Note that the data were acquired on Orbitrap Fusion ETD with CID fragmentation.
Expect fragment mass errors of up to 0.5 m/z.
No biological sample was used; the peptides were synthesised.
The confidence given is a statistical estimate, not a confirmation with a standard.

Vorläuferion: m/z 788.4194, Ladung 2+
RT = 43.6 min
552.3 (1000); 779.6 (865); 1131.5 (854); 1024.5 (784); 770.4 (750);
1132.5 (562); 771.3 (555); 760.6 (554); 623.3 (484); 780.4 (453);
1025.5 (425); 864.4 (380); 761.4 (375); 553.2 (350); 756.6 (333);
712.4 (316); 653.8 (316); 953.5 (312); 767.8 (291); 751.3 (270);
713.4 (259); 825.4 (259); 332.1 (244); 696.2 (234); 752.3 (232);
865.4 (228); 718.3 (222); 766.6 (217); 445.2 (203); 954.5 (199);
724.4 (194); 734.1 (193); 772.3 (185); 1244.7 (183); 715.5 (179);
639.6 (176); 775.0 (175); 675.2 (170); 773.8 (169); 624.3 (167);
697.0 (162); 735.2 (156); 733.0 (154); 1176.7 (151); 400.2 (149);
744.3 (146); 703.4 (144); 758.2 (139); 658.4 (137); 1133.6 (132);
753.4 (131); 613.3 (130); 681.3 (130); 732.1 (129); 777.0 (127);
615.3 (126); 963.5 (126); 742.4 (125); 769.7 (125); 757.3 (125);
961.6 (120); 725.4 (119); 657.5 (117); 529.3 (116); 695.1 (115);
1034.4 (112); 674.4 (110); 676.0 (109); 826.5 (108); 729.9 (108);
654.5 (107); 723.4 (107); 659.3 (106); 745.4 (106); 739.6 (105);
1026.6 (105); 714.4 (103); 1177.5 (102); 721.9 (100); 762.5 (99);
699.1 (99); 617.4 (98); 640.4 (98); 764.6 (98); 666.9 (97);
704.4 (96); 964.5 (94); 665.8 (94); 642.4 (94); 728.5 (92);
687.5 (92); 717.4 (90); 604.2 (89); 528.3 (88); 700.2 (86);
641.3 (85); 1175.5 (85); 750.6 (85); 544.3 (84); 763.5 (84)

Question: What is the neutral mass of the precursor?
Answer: 1574.824 Da, calculated as (m/z − 1.00728) × 2.

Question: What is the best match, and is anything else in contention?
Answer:
* ALM[Oxidation]LPAVLQAPGNHQ	confident, 99%

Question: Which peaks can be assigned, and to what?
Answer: y5 = 552.3, precursor-H2O++ = 779.6, y11 = 1131.5, b10 = 1024.5, y11 isotope = 1132.5, y6 = 623.3, b10 isotope = 1025.5, y8 = 864.4, y5 isotope = 553.2, b7 = 712.4, b9 = 953.5, y7 = 751.3, b8 = 825.4, b3 = 332.1, y8 isotope = 865.4, b4 = 445.2, b9 isotope = 954.5, y12 = 1244.7, y6 isotope = 624.3, b6 = 613.3, y9 = 963.5, y10 = 1034.4, b8 isotope = 826.5, y9 isotope = 964.5

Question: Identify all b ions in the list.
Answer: b3, b4, b6, b7, b8, b9 and b10.